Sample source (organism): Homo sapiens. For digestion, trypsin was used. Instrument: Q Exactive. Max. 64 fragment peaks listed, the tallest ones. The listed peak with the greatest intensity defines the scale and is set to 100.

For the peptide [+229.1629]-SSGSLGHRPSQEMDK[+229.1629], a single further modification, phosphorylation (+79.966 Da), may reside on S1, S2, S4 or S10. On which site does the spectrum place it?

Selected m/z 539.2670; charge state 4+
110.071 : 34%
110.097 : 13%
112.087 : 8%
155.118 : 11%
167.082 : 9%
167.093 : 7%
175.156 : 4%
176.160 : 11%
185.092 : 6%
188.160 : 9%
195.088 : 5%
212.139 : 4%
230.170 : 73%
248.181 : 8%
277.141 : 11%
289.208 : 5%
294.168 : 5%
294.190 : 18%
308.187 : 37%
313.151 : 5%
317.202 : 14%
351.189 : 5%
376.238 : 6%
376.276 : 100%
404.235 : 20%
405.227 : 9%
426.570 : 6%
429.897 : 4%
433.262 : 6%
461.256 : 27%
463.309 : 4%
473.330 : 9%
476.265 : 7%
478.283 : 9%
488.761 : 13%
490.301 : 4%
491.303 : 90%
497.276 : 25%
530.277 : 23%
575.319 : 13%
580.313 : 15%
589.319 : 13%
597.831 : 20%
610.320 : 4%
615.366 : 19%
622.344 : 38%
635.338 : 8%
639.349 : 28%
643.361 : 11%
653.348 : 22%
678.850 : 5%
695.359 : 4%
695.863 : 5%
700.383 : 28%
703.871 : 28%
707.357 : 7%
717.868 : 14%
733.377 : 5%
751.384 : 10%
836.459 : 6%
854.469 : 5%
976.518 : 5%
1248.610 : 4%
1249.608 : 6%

Site = S4; peptide = [+229.1629]-SSGS[+79.9663]LGHRPSQEMDK[+229.1629]. With the modification on S4 there is a fit to b2 at 404.235 and b3 at 461.256; with it on S2 there is not. Checked against b1 at 317.202, b2 at 404.235 and b3 at 461.256: S4 fits, no fit for S1. Take y8++ at 610.320, y9++ at 678.850 and y10++ at 707.357: this evidence fits S4 and not S10.

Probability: 99%
Peak identities:
376.276	y1
491.303	y2
622.344	y3
751.384	y4
610.320	y8++
678.850	y9++
707.357	y10++
317.202	b1
404.235	b2
461.256	b3
733.377	y4-H2O
530.277	b4-H3PO4
643.361	b5-H3PO4
700.383	b6-H3PO4
497.276	b8-H3PO4++
589.319	b10-H3PO4++
653.348	b11-H3PO4++
717.868	b12-H3PO4++
289.208	a1
376.238	a2
433.262	a3
167.082	int(PS-H2O)
167.093	int(GH-CO)
185.092	int(PS)
195.088	int(GH)
294.168	int(HR)
313.151	int(PSQ)
351.189	int(GHR)
110.071	immonium H
112.087	immonium R-NH3
230.170	cleaved tag